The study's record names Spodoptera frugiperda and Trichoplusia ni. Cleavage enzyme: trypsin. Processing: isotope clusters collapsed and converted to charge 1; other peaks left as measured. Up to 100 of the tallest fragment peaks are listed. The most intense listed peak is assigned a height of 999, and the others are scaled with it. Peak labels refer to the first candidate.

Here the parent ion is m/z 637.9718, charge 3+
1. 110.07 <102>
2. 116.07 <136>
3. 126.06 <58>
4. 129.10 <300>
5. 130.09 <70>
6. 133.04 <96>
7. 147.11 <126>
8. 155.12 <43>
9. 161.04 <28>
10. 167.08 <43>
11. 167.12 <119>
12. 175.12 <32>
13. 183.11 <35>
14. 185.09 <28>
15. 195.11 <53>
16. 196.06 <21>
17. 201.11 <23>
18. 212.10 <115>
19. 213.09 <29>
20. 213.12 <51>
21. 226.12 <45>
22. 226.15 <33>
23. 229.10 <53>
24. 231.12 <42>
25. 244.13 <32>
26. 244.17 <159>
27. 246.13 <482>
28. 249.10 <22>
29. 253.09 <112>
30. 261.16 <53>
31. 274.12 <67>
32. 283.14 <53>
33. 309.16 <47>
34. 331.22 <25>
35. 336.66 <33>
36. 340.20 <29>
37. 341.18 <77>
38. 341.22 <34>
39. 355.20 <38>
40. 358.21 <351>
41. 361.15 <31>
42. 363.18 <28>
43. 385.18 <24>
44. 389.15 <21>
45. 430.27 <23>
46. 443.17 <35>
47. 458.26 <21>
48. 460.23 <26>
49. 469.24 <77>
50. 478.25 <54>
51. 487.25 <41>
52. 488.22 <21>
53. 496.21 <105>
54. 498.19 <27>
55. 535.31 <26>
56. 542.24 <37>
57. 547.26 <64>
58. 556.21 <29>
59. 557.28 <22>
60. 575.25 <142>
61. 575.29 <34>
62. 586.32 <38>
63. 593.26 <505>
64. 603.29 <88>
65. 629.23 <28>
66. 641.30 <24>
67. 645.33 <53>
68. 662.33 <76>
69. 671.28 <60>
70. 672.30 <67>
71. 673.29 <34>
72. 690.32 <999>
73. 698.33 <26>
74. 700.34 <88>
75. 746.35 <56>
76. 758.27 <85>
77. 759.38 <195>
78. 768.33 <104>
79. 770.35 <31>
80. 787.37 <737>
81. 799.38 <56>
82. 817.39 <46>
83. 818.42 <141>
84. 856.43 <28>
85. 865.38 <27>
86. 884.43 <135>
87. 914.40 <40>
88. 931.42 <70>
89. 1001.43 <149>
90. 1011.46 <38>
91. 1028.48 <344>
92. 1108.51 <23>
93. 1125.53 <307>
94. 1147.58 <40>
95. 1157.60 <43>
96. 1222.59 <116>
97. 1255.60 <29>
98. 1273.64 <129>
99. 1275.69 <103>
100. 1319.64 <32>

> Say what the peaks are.
y1 +K at 147.11, y2 +N at 261.16, y3 +P at 358.21, y4 +E at 487.25, y5 +V at 586.32, y6 +C[Carbamidomethyl] at 746.35, y7 +A at 817.39, y9 +PN at 1028.48, y10 +P at 1125.53, y11 +P at 1222.59, y12 +P at 1319.64, b2 +DK at 244.13, b4 +HD at 496.21, b5 +P at 593.26, b6 +P at 690.32, b7 +P at 787.37, b8 +P at 884.43, y1-H2O at 129.10, y1-NH3 at 130.09, y3-H2O at 340.20, y3-NH3 at 341.18, y4-H2O at 469.24, y7-H2O at 799.38, y8-NH3 at 914.40, y9-NH3 at 1011.46, y10-NH3 at 1108.51, y11-NH3²⁺ at 603.29, y13-NH3²⁺ at 700.34, b2-H2O at 226.12, b3-H2O at 363.18, b5-H2O at 575.25, b6-NH3 at 673.29, b6-H2O²⁺ at 336.66, b7-NH3 at 770.35, b7-H2O²⁺ at 385.18, a6 at 662.33, a7 at 759.38, a8 at 856.43, int PP-CO at 167.12, int DP-CO at 185.09, int PP at 195.11, int PN at 212.10, int DP at 213.09, int HD at 253.09, int PNA at 283.14, int PPN at 309.16, int C[Carbamidomethyl]VE at 389.15, int PNAC[Carbamidomethyl] at 443.17, int PNAC[Carbamidomethyl]V at 542.24, int PNAC[Carbamidomethyl]VE at 671.28, Imm-H at 110.07, Imm-C(cam) at 133.04

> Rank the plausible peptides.
1. DKHDPPPPPNAC[Carbamidomethyl]VEPNK (0.99)